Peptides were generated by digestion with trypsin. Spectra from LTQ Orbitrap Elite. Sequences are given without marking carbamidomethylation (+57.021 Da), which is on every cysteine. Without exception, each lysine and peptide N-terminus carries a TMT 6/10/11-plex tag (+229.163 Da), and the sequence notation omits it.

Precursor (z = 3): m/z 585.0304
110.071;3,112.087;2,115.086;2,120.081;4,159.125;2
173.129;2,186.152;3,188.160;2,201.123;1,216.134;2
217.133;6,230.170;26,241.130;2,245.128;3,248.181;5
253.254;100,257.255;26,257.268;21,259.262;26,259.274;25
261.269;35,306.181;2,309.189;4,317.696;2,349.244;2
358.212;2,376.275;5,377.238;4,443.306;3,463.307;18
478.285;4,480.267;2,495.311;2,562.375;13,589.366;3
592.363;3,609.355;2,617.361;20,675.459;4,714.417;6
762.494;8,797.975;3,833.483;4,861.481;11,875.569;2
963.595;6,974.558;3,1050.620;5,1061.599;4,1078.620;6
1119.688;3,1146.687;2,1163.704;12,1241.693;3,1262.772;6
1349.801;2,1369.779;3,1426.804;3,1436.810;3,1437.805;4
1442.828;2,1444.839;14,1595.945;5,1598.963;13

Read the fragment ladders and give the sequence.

Precursor neutral mass is 1752.069 Da (m/z 585.0304, charge state 3+).

For the y series, read from the C-terminus and start from water plus a proton (19.018):
y1 376.275: +357.257 = K(+229.16)
y2 463.307: +87.032 = S
y3 562.375: +99.068 = V
y4 675.459: +113.084 = L/I
y5 762.494: +87.035 = S
y6 875.569: +113.075 = L/I
y8 1119.688: +244.119 = a gap that may be F + P, or L/I + M (this step gives no order)
Interval from the last y ion to the full peptide (MH+): 633.39 = a stretch of undetermined residues

Starting from a proton (1.007), the b series reads from the N-terminus:
b1 377.238: +376.231 = F with the terminal +229.16
b2 478.285: +101.047 = T
b? 1078.620: +600.335 = a stretch of undetermined residues

The complement of y 1119.688 lies 156.11 from b 478.285: R

So far the sequence reads FTR[gap 244.119]LSLVSK, with masses in place of the unread parts. L stands for leucine or isoleucine, which have the same mass.

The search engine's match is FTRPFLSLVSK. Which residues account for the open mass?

PF accounts for the 244.119 gap (calc. 244.121).
Peptide mass: 1752.070 Da (calculated).

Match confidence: 0.99
Ions assigned: 112.09 imm(R-NH3), 120.08 imm(F), 230.17 cleaved tag, 317.70 b3++, 349.24 a1+, 358.21 PFL internal, 376.28 y1+, 377.24 b1+, 463.31 y2+, 478.29 b2+, 562.38 y3+, 617.36 b3-NH3+, 675.46 y4+, 714.42 b4-NH3+, 762.49 y5+, 861.48 b5-NH3+, 875.57 y6+, 974.56 b6-NH3+, 1050.62 a7+, 1061.60 b7-NH3+, 1078.62 b7+, 1119.69 y8+